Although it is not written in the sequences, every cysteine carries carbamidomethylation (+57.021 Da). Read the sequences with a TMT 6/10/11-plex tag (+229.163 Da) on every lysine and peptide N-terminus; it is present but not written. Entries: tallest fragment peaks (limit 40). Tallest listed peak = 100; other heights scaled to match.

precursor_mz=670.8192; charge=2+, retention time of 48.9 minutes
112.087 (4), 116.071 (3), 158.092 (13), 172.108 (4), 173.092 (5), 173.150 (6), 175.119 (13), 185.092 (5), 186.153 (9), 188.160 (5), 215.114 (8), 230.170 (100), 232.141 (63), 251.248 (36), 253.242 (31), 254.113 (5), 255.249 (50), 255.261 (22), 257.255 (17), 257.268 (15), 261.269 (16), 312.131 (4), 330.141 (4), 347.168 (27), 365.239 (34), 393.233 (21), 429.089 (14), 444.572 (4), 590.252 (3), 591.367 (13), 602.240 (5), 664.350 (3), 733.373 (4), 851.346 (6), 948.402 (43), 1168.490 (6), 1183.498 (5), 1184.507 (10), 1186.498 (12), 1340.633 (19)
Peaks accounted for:
- 175.119: y1
- 232.141: y2
- 347.168: y3
- 590.252: y6
- 851.346: y9
- 948.402: y10
- 393.233: b1
- 664.350: b4
- 158.092: y1-NH3
- 215.114: y2-NH3
- 330.141: y3-NH3
- 733.373: b5-H2O
- 365.239: a1
- 1340.633: parent
- 112.087: R-NH3 immonium
- 230.170: cleaved tag
Sequences that fit:
1) YPSSSAGDDGR (0.99)
Chemical formula: C52[13C]4H86N15[15N]O22 | Order taken from the database: A6-D8

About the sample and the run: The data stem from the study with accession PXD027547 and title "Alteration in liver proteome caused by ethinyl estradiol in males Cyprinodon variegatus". The sample was obtained from Cyprinodon variegatus. The sample: run type: fraction series; material: liver; sex: male; TMT mix: 5 ethinyl estradiol 100 ng/L pools and 5 solvent control (DMSO) pools; time: 7 days exposure. Enzyme used for proteolysis: trypsin. Acquisition was done on LTQ Orbitrap Elite.